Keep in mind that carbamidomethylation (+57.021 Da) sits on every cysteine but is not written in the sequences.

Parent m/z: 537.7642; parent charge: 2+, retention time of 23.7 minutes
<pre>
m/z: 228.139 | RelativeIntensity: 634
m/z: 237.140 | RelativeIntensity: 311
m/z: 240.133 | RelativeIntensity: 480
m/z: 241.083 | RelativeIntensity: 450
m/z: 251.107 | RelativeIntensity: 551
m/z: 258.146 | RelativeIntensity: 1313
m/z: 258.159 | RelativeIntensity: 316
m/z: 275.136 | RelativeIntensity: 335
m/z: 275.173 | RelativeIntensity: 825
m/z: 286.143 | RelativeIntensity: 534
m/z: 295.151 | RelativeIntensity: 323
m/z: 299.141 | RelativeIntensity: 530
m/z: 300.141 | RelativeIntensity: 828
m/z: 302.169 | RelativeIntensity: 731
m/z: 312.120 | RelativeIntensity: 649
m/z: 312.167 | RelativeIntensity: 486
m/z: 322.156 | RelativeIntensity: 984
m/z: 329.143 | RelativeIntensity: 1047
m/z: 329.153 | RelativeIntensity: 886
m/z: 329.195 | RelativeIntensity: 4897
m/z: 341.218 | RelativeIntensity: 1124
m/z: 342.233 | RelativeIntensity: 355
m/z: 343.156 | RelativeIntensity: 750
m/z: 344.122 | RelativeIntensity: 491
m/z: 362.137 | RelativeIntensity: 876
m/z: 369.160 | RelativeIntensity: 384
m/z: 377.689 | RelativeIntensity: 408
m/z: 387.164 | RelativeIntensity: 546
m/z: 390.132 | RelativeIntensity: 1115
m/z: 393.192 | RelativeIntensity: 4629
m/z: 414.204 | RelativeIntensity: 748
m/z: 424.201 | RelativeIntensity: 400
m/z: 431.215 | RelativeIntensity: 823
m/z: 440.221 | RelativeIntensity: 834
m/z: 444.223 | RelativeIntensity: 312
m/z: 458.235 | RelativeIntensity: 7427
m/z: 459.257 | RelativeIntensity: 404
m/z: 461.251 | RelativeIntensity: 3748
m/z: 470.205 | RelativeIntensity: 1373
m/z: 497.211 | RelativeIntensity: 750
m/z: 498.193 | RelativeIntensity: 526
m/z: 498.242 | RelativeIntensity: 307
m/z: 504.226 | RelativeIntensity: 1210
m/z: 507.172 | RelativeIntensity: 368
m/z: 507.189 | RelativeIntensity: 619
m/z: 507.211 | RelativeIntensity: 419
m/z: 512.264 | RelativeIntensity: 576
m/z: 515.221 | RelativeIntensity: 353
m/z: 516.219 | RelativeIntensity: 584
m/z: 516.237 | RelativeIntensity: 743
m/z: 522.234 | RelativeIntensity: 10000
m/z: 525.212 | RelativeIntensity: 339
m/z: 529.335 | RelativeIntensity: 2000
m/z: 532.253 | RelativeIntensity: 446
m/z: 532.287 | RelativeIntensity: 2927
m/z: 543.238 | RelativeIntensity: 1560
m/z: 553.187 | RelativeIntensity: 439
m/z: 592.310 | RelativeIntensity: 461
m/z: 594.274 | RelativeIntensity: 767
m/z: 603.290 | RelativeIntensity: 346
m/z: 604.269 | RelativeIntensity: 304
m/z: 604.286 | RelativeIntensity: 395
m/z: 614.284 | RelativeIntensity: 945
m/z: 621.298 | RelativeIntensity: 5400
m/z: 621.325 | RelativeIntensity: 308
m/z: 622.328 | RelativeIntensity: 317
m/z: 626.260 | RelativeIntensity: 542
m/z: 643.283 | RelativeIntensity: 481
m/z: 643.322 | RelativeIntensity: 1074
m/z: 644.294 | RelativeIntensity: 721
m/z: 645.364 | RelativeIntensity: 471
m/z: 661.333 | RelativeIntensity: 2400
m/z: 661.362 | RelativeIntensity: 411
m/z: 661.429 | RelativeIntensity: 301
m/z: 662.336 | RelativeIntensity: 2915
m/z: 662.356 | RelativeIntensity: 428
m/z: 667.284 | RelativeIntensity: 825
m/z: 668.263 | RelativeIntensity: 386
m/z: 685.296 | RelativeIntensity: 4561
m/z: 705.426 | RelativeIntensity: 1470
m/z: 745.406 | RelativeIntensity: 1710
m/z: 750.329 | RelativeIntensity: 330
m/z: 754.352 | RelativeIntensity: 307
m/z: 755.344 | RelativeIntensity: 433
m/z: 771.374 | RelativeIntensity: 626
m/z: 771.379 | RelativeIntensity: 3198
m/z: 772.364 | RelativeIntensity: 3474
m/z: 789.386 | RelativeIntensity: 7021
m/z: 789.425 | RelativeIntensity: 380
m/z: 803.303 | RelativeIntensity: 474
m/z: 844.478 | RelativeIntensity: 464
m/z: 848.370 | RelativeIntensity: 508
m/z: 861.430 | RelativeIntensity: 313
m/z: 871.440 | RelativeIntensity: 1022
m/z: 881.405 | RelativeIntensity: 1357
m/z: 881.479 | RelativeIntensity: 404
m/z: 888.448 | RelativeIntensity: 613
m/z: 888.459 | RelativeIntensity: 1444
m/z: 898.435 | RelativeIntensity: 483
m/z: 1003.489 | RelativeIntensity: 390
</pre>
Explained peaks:
m/z 275.173: y2+ +QK
m/z 461.251: y3+ +W
m/z 532.287: y4+ +A
m/z 661.333: y5+ +E
m/z 789.386: y6+ +Q
m/z 888.459: y7+ +V
m/z 1003.489: y8+ +D
m/z 286.143: b3+ +ADV
m/z 414.204: b4+ +Q
m/z 543.238: b5+ +E
m/z 614.284: b6+ +A
m/z 444.223: y3-NH3+
m/z 643.322: y5-H2O+
m/z 644.294: y5-NH3+
m/z 771.379: y6-H2O+
m/z 772.364: y6-NH3+
m/z 871.440: y7-NH3+
m/z 258.146: a3+
Possible sequences:
1) ADVQEAWQK | high
Mods: none
Monoisotopic mass: 1073.5142 Da
Error: -0.3 ppm
Bond coverage: 7 of 8
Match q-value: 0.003
Observed mass: 1073.514 Da

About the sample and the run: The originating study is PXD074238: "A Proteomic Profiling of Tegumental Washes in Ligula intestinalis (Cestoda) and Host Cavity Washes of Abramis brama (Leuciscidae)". The proteins were cleaved with trypsin. Which instrument? timsTOF Pro.